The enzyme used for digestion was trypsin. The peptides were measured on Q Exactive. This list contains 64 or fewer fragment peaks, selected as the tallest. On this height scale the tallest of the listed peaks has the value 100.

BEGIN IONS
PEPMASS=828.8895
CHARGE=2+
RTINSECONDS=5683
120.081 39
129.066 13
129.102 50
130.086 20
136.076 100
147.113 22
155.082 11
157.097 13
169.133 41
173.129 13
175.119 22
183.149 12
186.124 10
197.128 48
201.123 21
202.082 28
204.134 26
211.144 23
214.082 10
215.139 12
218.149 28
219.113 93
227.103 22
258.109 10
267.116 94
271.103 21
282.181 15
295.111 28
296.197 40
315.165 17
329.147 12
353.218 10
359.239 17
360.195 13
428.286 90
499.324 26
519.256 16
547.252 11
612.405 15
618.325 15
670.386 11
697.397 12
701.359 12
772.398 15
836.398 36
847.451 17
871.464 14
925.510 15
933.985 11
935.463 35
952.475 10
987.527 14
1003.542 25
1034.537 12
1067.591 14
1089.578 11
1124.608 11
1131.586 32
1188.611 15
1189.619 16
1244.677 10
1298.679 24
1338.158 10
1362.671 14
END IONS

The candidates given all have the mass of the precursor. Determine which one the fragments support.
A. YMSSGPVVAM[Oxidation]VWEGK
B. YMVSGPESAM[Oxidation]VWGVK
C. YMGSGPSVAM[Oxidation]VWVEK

Option A, YMSSGPVVAM[Oxidation]VWEGK. Matched b and y fragment ions: 11 for A, 3 for B and 3 for C.

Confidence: 0.99
Ions assigned: y1 = 147.113, y2 = 204.134, y4 = 519.256, y5 = 618.325, y7 = 836.398, y8 = 935.463, y9 = 1034.537, y10 = 1131.586, y11 = 1188.611, y13 = 1362.671, b2 = 295.111, y1-H2O = 129.102, y1-NH3 = 130.086, y2-H2O = 186.124, y3-H2O = 315.165, y6-CH4SO = 701.359, y7-CH4SO = 772.398, y8-CH4SO = 871.464, y10-CH4SO = 1067.591, y11-CH4SO = 1124.608, y13-CH4SO = 1298.679, a2 = 267.116, internal PVV = 296.197, internal SSGP = 329.147, internal GPVV = 353.218, imm Y = 136.076, y11 M+1 = 1189.619